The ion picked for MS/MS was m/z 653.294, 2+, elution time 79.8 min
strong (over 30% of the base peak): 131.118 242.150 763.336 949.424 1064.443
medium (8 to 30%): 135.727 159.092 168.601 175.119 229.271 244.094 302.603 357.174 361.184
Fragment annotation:
  1064.443 y8
  763.336 y6
  242.150 b2
  949.424 y7
  361.184 y3
  159.092 immonium W
  357.174 b3
  244.094 int QD
  175.119 y1
Possible peptides:
1. LQDWWTDADR (near certain, 99%)
PTMs: none | Explained intensity: 72% | Backbone bonds with an ion: 5 of 9 | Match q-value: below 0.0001 | Observed mass: 1304.573 Da

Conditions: This sample is of Microbacterium sp. origin. The sample: strain: Viu2A. Digestion of the proteins employed trypsin. For these measurements the instrument was Q Exactive HF.